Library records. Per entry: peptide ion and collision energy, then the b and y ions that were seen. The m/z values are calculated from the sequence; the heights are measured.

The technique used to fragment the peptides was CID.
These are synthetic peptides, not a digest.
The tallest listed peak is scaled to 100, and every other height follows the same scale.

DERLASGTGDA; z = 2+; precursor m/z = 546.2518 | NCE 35
205.082 Th / 4 "y2";
245.077 Th / 4 "b2";
262.103 Th / 7 "y3";
363.151 Th / 5 "y4";
401.178 Th / 12 "b3";
415.704 Th / 10 "b8(2+)";
420.173 Th / 15 "y5";
424.217 Th / 2 "y9(2+)";
444.215 Th / 2 "b9(2+)";
488.738 Th / 4 "y10(2+)";
501.728 Th / 100 "b10(2+)";
507.205 Th / 48 "y6";
514.262 Th / 20 "b4";
578.242 Th / 9 "y7";
585.299 Th / 69 "b5";
672.331 Th / 25 "b6";
691.326 Th / 10 "y8";
729.353 Th / 10 "b7";
830.400 Th / 29 "b8";
847.427 Th / 6 "y9";
887.422 Th / 13 "b9";
1002.449 Th / 2 "b10"

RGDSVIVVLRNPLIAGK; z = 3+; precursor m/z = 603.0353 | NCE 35
204.134 Th / 7 "y2";
275.171 Th / 14 "y3";
329.157 Th / 7 "b3";
364.208 Th / 3 "b7(2+)";
388.255 Th / 5 "y4";
413.743 Th / 2 "b8(2+)";
416.189 Th / 1 "b4";
434.772 Th / 1 "y8(2+)";
470.285 Th / 2 "b9(2+)";
491.314 Th / 1 "y9(2+)";
501.340 Th / 3 "y5";
515.257 Th / 6 "b5";
540.848 Th / 10 "y10(2+)";
548.335 Th / 17 "b10(2+)";
590.382 Th / 3 "y11(2+)";
605.357 Th / 9 "b11(2+)";
628.341 Th / 10 "b6";
646.924 Th / 4 "y12(2+)";
653.883 Th / 5 "b12(2+)";
696.458 Th / 21 "y13(2+)";
710.425 Th / 69 "b13(2+)";
712.435 Th / 8 "y7";
727.410 Th / 9 "b7";
739.974 Th / 8 "y14(2+)";
766.967 Th / 100 "b14(2+)";
797.488 Th / 28 "y15(2+)";
802.486 Th / 84 "b15(2+)";
825.999 Th / 10 "y16(2+)";
826.478 Th / 15 "b8";
830.996 Th / 55 "b16(2+)";
868.536 Th / 3 "y8";
939.562 Th / 2 "b9";
981.620 Th / 3 "y9";
1080.689 Th / 2 "y10"

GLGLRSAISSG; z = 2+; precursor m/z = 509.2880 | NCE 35
163.071 Th / 7 "y2";
171.113 Th / 2 "b2";
228.134 Th / 2 "b3";
250.103 Th / 24 "y3";
341.218 Th / 3 "b4";
363.187 Th / 7 "y4";
384.740 Th / 3 "b8(2+)";
424.235 Th / 8 "y9(2+)";
428.256 Th / 9 "b9(2+)";
434.225 Th / 2 "y5";
471.772 Th / 36 "b10(2+)";
480.777 Th / 4 "y10(2+)";
497.319 Th / 8 "b5";
521.257 Th / 2 "y6";
584.352 Th / 2 "b6";
655.389 Th / 20 "b7";
677.358 Th / 7 "y7";
768.473 Th / 100 "b8";
790.442 Th / 10 "y8";
847.463 Th / 13 "y9";
855.505 Th / 35 "b9"

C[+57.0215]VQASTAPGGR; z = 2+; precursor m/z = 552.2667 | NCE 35
175.119 Th / 2 "y1";
232.140 Th / 27 "y2";
260.106 Th / 21 "b2";
289.162 Th / 2 "y3";
386.215 Th / 100 "y4";
388.165 Th / 30 "b3";
422.717 Th / 8 "y9(2+)";
457.252 Th / 38 "y5";
459.202 Th / 32 "b4";
472.251 Th / 1 "y10(2+)";
546.234 Th / 8 "b5";
558.299 Th / 21 "y6";
645.331 Th / 49 "y7";
647.282 Th / 9 "b6";
716.369 Th / 44 "y8";
718.319 Th / 33 "b7";
844.427 Th / 68 "y9";
872.393 Th / 1 "b9";
929.415 Th / 2 "b10"